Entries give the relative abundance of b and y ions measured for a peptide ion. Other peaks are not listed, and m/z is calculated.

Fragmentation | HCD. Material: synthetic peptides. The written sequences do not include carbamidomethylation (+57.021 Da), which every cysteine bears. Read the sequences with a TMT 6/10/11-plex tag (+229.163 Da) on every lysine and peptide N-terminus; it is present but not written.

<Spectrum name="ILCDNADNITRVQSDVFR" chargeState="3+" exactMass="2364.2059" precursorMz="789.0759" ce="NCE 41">
<mass>175.119 322.187 343.254 421.256 456.338 503.775 536.283 554.299 610.841 616.369 623.315 667.862 725.376 731.396 751.373 758.393 760.894 817.916 845.439 850.442 875.429 915.472 916.476 955.445 972.986 1011.987 1031.503 1096.054 1145.546 1258.630</mass>
<height>96.0 15.0 62.0 100.0 40.0 2.0 6.0 3.0 2.0 15.0 11.0 41.0 2.0 31.0 14.0 3.0 2.0 16.0 13.0 16.0 2.0 8.0 6.0 3.0 15.0 3.0 15.0 2.0 7.0 1.0</height>
<ann>"y1" "y2" "b1" "y3" "b2" "y8^2" "y4" "y9^2" "y10^2" "b3" "y5" "y11^2" "y12^2" "b4" "y6" "b11^2" "y13^2" "y14^2" "b5" "y7" "y15^2" "b14^2" "b6" "y16^2" "b15^2" "y17^2" "b7" "b17^2" "b8" "b9"</ann>
</Spectrum>

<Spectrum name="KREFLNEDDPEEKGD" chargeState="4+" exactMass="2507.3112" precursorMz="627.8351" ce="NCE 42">
<mass>134.045 191.066 291.529 294.218 340.552 372.268 378.246 416.261 436.790 452.235 459.275 497.617 510.324 535.959 548.324 566.866 568.310 587.428 623.887 677.367 688.409 745.922 773.425 803.435 806.409 903.462</mass>
<height>16.0 8.0 9.0 3.0 6.0 8.0 4.0 19.0 14.0 9.0 12.0 47.0 13.0 65.0 72.0 16.0 3.0 3.0 39.0 70.0 16.0 58.0 3.0 100.0 36.0 17.0</height>
<ann>"y1" "y2" "b3^3" "b1^2" "b4^3" "b2^2" "b5^3" "b6^3" "b3^2" "y6^2" "b7^3" "b8^3" "b4^2" "b9^3" "y3" "b5^2" "b10^3" "b1" "b6^2" "y4" "b7^2" "b8^2" "b13^3" "b9^2" "y5" "y6"</ann>
</Spectrum>

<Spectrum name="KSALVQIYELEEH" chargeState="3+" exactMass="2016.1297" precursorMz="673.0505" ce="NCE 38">
<mass>156.077 285.119 294.218 337.734 373.252 414.162 429.794 479.328 527.246 543.358 587.428 599.900 656.289 674.460 681.431 745.497 745.953 802.495 819.352 858.581 957.650 1085.708 1198.792</mass>
<height>77.0 10.0 2.0 4.0 19.0 4.0 28.0 31.0 3.0 100.0 3.0 42.0 1.0 3.0 13.0 5.0 15.0 1.0 1.0 6.0 6.0 6.0 2.0</height>
<ann>"y1" "y2" "b1^2" "b2^2" "b3^2" "y3" "b4^2" "b5^2" "y4" "b6^2" "b1" "b7^2" "y5" "b2" "b8^2" "b3" "b9^2" "b10^2" "y6" "b4" "b5" "b6" "b7"</ann>
</Spectrum>

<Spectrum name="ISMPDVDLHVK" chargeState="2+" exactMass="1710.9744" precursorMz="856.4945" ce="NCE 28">
<mass>343.254 376.276 430.286 475.344 561.327 576.335 612.403 619.326 685.371 725.487 773.406 840.514 872.475 939.582 987.502 1054.609 1100.586 1151.662 1237.645 1282.703 1336.713 1369.735</mass>
<height>60.0 100.0 83.0 66.0 66.0 7.0 51.0 6.0 6.0 77.0 52.0 17.0 10.0 29.0 90.0 5.0 35.0 65.0 30.0 10.0 14.0 34.0</height>
<ann>"b1" "y1" "b2" "y2" "b3" "y8^2" "y3" "b9^2" "y10^2" "y4" "b5" "y5" "b6" "y6" "b7" "y7" "b8" "y8" "b9" "y9" "b10" "y10"</ann>
</Spectrum>

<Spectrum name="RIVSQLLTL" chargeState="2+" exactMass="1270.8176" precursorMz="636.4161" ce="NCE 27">
<mass>132.102 233.150 346.234 386.271 407.261 463.803 520.345 570.869 598.424 685.456 813.514 926.598 1039.682 1140.730</mass>
<height>2.0 35.0 3.0 2.0 9.0 29.0 100.0 93.0 4.0 1.0 4.0 9.0 16.0 1.0</height>
<ann>"y1" "y2" "y3" "b1" "b5^2" "b6^2" "b7^2" "b8^2" "b3" "b4" "b5" "b6" "b7" "b8"</ann>
</Spectrum>

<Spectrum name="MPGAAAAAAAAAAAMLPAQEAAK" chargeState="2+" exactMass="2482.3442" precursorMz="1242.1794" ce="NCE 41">
<mass>361.211 376.276 447.313 458.263 515.285 518.350 586.322 647.393 657.359 728.396 775.451 799.433 870.471 941.508 943.541 1012.545 1013.551 1056.625 1083.582 1154.619 1225.656 1296.693</mass>
<height>100.0 58.0 34.0 6.0 17.0 39.0 33.0 23.0 31.0 46.0 14.0 37.0 34.0 26.0 79.0 25.0 8.0 14.0 19.0 12.0 7.0 9.0</height>
<ann>"b1" "y1" "y2" "b2" "b3" "y3" "b4" "y4" "b5" "b6" "y5" "b7" "b8" "b9" "y7" "b10" "y21^2" "y8" "b11" "b12" "b13" "b14"</ann>
</Spectrum>

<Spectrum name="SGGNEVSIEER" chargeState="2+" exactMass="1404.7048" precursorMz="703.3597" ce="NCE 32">
<mass>175.119 304.162 317.202 374.224 431.245 433.204 545.288 546.288 633.320 674.331 732.389 773.399 860.431 861.431 973.515 975.474 1032.496 1089.517 1102.558 1231.600</mass>
<height>62.0 100.0 16.0 5.0 4.0 5.0 7.0 4.0 9.0 39.0 21.0 29.0 25.0 10.0 17.0 2.0 4.0 15.0 45.0 23.0</height>
<ann>"y1" "y2" "b1" "b2" "b3" "y3" "b4" "y4" "y5" "b5" "y6" "b6" "b7" "y7" "b8" "y8" "y9" "y10" "b9" "b10"</ann>
</Spectrum>

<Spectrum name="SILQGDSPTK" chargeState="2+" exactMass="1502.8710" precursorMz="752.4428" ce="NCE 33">
<mass>317.202 376.276 430.286 477.323 543.370 574.376 661.408 671.429 728.450 776.435 833.457 843.477 930.509 961.515 1074.599 1128.610 1187.683</mass>
<height>41.0 26.0 55.0 3.0 45.0 37.0 100.0 31.0 8.0 8.0 30.0 61.0 12.0 16.0 16.0 4.0 5.0</height>
<ann>"b1" "y1" "b2" "y2" "b3" "y3" "y4" "b4" "b5" "y5" "y6" "b6" "b7" "y7" "y8" "b9" "y9"</ann>
</Spectrum>

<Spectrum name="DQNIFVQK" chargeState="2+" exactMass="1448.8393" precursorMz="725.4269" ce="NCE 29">
<mass>345.197 376.276 473.256 504.334 587.299 603.403 700.383 750.471 847.451 863.555 946.520 977.598 1074.578 1105.657</mass>
<height>67.0 67.0 30.0 70.0 42.0 51.0 84.0 100.0 51.0 24.0 52.0 24.0 34.0 35.0</height>
<ann>"b1" "y1" "b2" "y2" "b3" "y3" "b4" "y4" "b5" "y5" "b6" "y6" "b7" "y7"</ann>
</Spectrum>

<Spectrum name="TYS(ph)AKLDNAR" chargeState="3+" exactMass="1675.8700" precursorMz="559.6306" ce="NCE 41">
<mass>175.119 246.156 331.218 360.199 473.288 475.226 494.281 508.806 545.291 588.310</mass>
<height>87.0 24.0 32.0 100.0 4.0 10.0 13.0 9.0 3.0 11.0</height>
<ann>"y1" "y2" "b1" "y3" "y6^2" "y4" "b2" "y7^2" "b5^2" "y5"</ann>
</Spectrum>

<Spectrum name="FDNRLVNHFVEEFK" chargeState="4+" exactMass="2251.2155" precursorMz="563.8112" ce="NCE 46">
<mass>376.276 377.239 381.708 409.226 438.250 487.785 491.272 492.266 523.344 544.806 582.816 613.336 652.387 686.870 736.404 762.410 781.429 880.498 974.562 1088.605</mass>
<height>47.0 5.0 12.0 3.0 8.0 9.0 2.0 43.0 34.0 100.0 2.0 43.0 19.0 3.0 2.0 2.0 20.0 10.0 2.0 8.0</height>
<ann>"y1" "b1" "b4^2" "b8^3" "b5^2" "b6^2" "b10^3" "b2" "y2" "b7^2" "y7^2" "b8^2" "y3" "b9^2" "b10^2" "b4" "y4" "y5" "b6" "b7"</ann>
</Spectrum>

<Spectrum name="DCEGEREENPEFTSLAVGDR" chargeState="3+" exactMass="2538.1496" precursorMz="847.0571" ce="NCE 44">
<mass>175.119 290.146 345.197 347.167 446.236 488.721 505.228 517.273 553.243 617.764 630.357 634.270 674.785 691.292 717.389 723.312 787.833 818.437 820.334 861.367 911.891 955.407 965.505 1094.548 1105.478 1191.600 1234.521 1305.643 1348.564 1563.729 1574.659</mass>
<height>100.0 6.0 41.0 13.0 12.0 6.0 22.0 16.0 4.0 13.0 8.0 29.0 29.0 23.0 14.0 4.0 22.0 12.0 27.0 3.0 2.0 1.0 14.0 5.0 1.0 11.0 2.0 3.0 3.0 1.0 2.0</height>
<ann>"y1" "y2" "b1" "y3" "y4" "b6^2" "b2" "y5" "b7^2" "b8^2" "y6" "b3" "b9^2" "b4" "y7" "b10^2" "b11^2" "y8" "b5" "b12^2" "b13^2" "b14^2" "y9" "y10" "b7" "y11" "b8" "y12" "b9" "y14" "b11"</ann>
</Spectrum>

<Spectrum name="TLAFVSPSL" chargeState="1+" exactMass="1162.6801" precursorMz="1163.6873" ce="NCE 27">
<mass>316.187 331.218 403.219 444.302 515.339 662.407 761.476 848.508 1032.593</mass>
<height>7.0 7.0 5.0 16.0 36.0 62.0 100.0 98.0 5.0</height>
<ann>"y3" "b1" "y4" "b2" "b3" "b4" "b5" "b6" "b8"</ann>
</Spectrum>